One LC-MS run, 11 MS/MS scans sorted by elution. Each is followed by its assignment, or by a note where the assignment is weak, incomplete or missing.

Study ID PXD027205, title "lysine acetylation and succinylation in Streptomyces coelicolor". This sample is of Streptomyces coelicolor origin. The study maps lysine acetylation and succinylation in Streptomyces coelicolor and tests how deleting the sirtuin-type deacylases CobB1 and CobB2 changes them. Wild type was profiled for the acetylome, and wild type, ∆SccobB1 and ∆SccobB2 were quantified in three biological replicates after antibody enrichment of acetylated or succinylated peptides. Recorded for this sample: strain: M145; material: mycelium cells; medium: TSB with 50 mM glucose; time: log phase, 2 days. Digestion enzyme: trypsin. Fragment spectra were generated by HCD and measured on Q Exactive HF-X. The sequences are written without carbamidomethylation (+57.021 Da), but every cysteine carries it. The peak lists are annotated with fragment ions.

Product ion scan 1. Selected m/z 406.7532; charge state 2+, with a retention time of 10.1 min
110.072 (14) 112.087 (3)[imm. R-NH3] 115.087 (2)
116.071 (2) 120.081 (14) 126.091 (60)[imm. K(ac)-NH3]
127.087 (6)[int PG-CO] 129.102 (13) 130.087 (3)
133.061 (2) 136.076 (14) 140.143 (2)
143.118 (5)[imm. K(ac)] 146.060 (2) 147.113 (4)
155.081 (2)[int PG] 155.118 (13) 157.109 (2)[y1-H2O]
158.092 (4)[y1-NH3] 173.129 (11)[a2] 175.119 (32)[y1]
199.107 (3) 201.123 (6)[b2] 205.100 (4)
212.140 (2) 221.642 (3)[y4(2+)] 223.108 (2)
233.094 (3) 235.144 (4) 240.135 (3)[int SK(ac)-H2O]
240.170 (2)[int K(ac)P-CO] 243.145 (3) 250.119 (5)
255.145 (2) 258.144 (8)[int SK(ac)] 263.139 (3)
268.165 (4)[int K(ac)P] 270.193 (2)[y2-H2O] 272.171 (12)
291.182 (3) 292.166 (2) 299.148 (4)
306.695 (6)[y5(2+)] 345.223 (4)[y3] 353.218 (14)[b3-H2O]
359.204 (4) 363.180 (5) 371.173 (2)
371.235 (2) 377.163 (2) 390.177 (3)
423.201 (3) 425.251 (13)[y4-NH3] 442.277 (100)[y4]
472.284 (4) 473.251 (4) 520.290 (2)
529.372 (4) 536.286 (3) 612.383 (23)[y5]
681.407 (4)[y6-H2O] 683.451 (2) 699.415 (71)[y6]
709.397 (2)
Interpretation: ISK(ac)PGLR
Confidence: 90%
Formula: C36H65N11O10
Protein match: Small ribosomal subunit protein uS8 (rpsH, P49399)
Protein positions: 80-86
Species: Streptomyces coelicolor

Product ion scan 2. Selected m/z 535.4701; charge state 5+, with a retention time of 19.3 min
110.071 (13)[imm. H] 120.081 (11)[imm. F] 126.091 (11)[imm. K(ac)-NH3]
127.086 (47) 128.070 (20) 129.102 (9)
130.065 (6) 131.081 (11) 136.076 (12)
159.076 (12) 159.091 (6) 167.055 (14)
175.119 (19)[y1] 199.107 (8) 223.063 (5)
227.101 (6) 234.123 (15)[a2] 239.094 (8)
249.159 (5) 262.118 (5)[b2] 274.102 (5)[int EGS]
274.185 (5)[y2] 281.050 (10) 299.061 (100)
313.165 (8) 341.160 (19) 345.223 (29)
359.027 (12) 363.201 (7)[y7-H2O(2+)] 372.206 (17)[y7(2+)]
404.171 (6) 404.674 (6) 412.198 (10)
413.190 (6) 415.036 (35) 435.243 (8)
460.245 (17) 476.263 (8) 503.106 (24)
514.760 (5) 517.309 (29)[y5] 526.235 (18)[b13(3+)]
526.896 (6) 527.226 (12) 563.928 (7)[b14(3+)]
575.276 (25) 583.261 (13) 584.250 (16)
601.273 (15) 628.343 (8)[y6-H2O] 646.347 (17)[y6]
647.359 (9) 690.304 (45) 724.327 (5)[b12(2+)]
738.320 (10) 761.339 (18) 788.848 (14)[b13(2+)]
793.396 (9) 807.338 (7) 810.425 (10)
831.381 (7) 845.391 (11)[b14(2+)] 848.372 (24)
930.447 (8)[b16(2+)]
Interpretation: NFHTHK(ac)GSFPHDELIGAPEGSVVR
Confidence: 90%
Formula: C119H177N35O36
Protein match: tRNA (adenine(58)-N(1))-methyltransferase TrmI (SCO1651, Q9RJ57)
Protein positions: 39-62
Species: Streptomyces coelicolor

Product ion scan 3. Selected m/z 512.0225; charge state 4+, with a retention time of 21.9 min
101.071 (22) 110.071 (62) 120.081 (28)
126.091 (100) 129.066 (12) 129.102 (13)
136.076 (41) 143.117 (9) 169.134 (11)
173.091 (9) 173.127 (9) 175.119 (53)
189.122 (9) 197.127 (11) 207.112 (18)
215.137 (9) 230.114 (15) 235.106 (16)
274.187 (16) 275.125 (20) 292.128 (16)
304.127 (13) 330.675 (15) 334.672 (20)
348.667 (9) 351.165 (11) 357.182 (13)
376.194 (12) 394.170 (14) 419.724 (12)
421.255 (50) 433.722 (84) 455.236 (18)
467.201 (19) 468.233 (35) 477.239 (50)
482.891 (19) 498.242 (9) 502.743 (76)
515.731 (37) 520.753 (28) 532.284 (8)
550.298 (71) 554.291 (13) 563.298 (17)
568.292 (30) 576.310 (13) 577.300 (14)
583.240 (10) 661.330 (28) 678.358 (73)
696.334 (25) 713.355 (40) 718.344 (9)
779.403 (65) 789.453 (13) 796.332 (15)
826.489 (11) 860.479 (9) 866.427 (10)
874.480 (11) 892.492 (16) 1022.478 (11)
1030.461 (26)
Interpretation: not identified

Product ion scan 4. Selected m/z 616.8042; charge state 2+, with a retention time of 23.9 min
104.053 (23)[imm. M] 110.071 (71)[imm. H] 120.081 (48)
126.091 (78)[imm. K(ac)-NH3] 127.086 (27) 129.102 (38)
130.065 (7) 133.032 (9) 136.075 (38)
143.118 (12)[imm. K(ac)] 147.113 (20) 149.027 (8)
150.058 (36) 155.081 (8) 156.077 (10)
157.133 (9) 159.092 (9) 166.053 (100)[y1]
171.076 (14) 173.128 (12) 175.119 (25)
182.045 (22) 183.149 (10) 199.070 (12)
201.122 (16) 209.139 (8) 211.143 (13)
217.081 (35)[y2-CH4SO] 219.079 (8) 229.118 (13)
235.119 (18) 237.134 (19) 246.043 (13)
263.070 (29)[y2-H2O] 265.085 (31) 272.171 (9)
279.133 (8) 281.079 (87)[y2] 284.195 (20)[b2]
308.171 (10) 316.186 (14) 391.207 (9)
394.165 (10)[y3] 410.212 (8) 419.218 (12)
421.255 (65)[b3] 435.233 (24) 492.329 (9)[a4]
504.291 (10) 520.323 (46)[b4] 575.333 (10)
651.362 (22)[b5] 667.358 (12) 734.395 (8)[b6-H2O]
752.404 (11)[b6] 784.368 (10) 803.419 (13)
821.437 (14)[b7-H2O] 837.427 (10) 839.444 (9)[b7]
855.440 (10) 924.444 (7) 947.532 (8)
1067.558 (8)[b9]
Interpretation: IK(ac)HVMTSLDM(ox)
Confidence: 99%
Formula: C52H89N13O17S2
Protein match: Aldehyde dehydrogenase (SCO5657, O86742)
Protein positions: 470-479
Species: Streptomyces coelicolor

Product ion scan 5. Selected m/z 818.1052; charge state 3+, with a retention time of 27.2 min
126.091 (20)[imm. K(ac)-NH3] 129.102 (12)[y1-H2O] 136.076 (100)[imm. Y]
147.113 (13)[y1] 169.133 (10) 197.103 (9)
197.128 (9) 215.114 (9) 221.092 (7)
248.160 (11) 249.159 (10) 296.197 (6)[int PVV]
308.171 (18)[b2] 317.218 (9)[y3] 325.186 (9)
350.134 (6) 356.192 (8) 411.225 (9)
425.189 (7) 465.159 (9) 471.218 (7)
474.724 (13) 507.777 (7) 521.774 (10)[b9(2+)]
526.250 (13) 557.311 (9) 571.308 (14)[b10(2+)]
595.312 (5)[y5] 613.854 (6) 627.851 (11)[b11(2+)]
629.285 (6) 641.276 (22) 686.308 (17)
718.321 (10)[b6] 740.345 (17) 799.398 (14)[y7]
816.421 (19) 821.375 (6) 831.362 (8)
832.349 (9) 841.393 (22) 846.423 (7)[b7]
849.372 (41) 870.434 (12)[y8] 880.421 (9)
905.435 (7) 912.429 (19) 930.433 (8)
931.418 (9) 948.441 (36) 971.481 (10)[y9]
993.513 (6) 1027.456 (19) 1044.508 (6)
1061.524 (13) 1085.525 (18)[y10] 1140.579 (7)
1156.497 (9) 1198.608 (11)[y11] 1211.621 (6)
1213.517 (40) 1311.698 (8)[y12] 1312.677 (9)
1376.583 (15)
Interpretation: K(ac)HGHTDKPVVLLNTAGFYDGLK
Confidence: 99%
Formula: C112H174N30O32
Protein match: Cytokinin riboside 5'-monophosphate phosphoribohydrolase (SCO5491, Q9Z588)
Protein positions: 121-142
Species: Streptomyces coelicolor

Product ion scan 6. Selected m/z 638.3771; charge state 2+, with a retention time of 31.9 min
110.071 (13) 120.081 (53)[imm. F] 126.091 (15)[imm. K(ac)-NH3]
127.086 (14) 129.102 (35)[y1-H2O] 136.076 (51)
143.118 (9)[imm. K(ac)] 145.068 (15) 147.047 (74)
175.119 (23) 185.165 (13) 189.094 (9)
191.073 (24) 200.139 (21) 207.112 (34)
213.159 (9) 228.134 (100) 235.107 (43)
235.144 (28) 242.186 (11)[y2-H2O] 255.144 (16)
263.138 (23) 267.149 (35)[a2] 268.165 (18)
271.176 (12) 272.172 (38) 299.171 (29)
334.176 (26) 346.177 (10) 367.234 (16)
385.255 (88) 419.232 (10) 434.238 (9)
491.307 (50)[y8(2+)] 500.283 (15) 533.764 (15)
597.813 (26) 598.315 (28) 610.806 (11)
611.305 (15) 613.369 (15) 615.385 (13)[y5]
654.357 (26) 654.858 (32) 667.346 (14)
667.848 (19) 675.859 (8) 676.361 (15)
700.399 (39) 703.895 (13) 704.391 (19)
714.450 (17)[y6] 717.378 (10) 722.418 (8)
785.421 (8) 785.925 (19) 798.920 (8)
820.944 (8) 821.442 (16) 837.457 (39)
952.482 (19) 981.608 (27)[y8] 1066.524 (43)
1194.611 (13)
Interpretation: FFPK(ac)VVQQLK
Confidence: 65%
Close rivals: none of these (prob. 35%)

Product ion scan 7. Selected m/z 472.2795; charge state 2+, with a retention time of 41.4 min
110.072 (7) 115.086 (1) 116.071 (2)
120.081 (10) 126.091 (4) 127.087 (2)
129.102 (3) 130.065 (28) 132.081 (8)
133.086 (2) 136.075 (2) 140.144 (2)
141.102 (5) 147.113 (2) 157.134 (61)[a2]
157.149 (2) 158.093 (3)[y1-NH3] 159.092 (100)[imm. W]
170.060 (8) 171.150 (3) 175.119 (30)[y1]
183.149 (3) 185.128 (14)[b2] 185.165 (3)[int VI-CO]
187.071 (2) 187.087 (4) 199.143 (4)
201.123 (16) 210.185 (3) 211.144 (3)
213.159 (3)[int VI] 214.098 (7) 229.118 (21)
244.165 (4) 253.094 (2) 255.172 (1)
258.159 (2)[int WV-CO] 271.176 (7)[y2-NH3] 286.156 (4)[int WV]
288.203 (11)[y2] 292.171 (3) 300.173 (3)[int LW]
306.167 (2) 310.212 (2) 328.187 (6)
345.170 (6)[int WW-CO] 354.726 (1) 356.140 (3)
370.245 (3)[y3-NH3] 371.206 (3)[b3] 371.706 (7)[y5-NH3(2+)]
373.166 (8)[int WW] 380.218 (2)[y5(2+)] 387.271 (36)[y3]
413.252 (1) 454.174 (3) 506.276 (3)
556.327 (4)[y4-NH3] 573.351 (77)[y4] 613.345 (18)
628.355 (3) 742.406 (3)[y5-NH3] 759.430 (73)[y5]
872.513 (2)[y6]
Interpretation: ALWWVIR
Confidence: 95%
Formula: C48H70N12O8
Protein match: Proton transport protein (SCO4498, Q9L0U6)
Protein positions: 193-199
Species: Streptomyces coelicolor

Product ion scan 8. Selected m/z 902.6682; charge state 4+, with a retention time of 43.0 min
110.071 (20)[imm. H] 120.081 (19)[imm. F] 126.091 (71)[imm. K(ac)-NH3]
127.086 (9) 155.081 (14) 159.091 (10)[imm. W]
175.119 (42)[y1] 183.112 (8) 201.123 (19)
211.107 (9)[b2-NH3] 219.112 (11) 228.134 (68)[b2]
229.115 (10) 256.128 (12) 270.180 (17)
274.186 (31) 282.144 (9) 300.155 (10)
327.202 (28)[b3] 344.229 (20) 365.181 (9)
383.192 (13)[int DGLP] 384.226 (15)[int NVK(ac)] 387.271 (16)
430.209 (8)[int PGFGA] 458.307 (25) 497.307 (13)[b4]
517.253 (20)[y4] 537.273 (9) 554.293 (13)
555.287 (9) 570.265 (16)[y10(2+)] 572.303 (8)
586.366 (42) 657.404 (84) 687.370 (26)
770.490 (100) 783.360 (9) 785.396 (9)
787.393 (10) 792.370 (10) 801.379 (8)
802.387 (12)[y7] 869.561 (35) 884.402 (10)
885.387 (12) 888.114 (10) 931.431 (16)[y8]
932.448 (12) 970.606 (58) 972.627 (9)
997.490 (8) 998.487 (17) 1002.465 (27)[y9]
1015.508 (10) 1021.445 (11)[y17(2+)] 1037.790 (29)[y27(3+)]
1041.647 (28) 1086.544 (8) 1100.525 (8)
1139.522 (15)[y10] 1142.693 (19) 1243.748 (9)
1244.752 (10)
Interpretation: INVK(ac)PGFGASGFYWHSDFETWHAEDGLPNMR
Confidence: 90%
Formula: C166H227N43O47S
Protein match: Ectoine dioxygenase (ectD, Q93RV9)
Protein positions: 136-166
Species: Streptomyces coelicolor

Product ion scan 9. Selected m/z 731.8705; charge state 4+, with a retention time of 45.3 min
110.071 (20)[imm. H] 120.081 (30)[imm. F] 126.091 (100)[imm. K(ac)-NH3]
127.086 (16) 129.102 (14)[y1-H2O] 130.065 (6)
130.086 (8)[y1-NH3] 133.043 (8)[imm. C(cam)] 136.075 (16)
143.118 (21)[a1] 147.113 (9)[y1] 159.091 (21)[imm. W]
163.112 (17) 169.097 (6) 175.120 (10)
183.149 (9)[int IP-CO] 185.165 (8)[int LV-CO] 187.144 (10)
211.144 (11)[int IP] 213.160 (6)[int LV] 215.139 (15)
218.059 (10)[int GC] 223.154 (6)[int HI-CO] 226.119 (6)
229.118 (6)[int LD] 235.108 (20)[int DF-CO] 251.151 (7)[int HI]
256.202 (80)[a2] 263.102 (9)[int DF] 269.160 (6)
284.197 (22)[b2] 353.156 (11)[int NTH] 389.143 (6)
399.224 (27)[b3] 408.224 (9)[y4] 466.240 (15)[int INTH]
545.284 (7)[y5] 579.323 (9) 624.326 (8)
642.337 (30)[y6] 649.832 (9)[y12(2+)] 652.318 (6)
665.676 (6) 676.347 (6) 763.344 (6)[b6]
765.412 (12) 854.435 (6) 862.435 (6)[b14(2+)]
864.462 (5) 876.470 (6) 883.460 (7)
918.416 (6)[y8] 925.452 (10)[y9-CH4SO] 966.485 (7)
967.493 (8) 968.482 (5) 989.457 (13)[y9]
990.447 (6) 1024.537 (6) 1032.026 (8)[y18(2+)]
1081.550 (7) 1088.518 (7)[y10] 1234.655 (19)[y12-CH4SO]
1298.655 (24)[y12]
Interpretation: K(ac)LDFGCVWINTHIPLVAEM(ox)PHGGFK
Confidence: 99%
Formula: C135H202N34O35S2
Protein match: Aldehyde dehydrogenase (SCO5657, O86742)
Protein positions: 427-451
Species: Streptomyces coelicolor

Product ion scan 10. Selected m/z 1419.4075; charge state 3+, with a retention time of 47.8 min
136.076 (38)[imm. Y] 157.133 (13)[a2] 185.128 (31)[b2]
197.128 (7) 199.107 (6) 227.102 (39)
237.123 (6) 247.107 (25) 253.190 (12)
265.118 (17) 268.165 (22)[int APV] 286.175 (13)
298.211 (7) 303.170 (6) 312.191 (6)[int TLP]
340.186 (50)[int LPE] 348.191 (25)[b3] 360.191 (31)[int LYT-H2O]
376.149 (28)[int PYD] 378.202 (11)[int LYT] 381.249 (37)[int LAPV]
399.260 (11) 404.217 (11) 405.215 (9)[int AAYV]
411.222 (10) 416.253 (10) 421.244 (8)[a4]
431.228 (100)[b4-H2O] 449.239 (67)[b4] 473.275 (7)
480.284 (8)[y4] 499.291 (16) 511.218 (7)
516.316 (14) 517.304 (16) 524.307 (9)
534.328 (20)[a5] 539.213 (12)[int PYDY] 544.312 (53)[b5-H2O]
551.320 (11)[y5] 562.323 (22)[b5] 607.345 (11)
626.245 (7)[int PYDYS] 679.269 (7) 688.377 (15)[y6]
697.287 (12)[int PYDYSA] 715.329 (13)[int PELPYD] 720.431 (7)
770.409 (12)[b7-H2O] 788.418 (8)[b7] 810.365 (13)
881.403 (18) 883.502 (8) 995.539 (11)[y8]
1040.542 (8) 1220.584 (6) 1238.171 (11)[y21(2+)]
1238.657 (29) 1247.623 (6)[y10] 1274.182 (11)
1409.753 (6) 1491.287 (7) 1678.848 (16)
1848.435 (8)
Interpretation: ALYTLPELPYDYSALAPVISPEIIELHHDK(ac)HHAAYVK
Confidence: 90%
Formula: C200H299N47O56
Protein match: Superoxide dismutase (sodF2, Q7AKR0)
Protein positions: 2-38
Species: Streptomyces coelicolor

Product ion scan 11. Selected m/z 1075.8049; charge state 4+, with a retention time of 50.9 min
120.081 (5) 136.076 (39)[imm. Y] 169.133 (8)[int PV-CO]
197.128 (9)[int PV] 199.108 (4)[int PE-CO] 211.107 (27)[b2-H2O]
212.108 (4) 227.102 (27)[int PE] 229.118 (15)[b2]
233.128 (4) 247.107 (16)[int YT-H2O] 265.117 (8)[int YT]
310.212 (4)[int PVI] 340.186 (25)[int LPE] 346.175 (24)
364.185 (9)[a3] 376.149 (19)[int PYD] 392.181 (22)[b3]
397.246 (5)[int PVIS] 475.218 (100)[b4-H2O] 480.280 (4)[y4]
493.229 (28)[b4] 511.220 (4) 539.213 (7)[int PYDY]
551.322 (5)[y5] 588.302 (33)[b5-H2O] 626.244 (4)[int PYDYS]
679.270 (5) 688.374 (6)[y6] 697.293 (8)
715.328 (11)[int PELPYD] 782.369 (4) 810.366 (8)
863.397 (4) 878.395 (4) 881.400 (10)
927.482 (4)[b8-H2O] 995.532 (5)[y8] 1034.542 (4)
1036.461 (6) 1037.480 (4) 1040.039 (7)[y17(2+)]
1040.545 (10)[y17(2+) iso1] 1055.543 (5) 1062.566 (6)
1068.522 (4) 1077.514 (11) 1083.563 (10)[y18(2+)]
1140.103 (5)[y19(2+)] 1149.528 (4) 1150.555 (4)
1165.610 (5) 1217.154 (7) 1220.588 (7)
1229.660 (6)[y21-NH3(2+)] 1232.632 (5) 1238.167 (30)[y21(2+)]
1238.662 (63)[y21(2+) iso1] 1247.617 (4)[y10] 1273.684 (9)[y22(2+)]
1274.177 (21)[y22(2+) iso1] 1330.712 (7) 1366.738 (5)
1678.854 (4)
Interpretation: (ac)-SVYTLPELPYDYSALAPVISPEIIELHHDK(ac)HHAAYVK
Confidence: 90%
Formula: C201H299N47O58
Protein match: Superoxide dismutase [Fe-Zn] 1 (sodF1, O51917)
Protein positions: 2-38
Species: Streptomyces coelicolor